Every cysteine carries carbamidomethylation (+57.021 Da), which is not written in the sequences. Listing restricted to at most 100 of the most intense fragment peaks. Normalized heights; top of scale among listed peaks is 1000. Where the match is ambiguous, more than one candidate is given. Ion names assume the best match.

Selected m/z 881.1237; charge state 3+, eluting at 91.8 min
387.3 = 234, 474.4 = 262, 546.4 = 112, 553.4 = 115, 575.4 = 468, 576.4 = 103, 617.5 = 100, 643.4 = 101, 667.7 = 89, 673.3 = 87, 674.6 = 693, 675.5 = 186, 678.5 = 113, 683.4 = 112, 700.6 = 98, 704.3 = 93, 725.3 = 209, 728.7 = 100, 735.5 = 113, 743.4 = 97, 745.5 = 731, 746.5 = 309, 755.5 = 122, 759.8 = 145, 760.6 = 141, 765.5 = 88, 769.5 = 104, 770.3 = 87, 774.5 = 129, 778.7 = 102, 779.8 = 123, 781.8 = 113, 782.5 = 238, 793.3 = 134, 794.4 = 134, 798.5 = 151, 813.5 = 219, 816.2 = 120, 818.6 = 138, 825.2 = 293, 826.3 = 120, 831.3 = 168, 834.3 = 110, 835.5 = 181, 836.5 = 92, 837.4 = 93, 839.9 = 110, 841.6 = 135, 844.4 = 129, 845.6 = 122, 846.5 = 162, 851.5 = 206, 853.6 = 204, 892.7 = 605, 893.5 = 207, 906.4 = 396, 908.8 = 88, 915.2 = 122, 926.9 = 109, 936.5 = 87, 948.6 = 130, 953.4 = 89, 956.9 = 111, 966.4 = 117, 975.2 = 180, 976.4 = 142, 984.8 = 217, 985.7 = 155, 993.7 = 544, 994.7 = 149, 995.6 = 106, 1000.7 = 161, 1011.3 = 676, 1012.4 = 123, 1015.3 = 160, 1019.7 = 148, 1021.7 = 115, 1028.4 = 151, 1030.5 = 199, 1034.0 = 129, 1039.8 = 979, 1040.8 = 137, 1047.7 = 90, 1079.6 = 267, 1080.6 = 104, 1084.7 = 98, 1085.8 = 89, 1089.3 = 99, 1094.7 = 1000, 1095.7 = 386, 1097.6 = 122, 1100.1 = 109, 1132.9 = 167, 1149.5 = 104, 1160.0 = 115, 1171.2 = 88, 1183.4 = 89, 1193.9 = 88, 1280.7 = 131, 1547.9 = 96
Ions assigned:
474.4 → y4
575.4 → y5 +T
674.6 → y6 +V
745.5 → y7 +A
892.7 → y8 +F
993.7 → y9 +T
1094.7 → y10 +T
1193.9 → y11 +V
1280.7 → y12 +S
906.4 → y17(2+)
1011.3 → y19(2+) +PL
1039.8 → y20(2+) +G
1132.9 → y21(2+) +W
1183.4 → y22(2+) +T
1079.6 → b9
1547.9 → b14
774.5 → b14(2+)
825.2 → b15(2+) +T
984.8 → b18(2+) +TFA
1084.7 → b20(2+) +VT
546.4 → b4-18
813.5 → b7-18
576.4 → y5 M+1
675.5 → y6 M+1
746.5 → y7 M+1
893.5 → y8 M+1
994.7 → y9 M+1
1080.6 → b9 M+1
1095.7 → y10 M+1
First choice: YLTWGPLPEPGQSVTTFAVTSVLR with a sodium ion in place of a proton (+21.982 Da) (unlocalised), 90%

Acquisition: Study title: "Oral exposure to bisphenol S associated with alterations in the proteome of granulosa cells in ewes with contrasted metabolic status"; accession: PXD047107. Taxonomy: Ovis aries. The protease used was trypsin. The mass spectrometer was LTQ Orbitrap Velos. Low-resolution MS/MS; allow 0.5 m/z on fragment masses.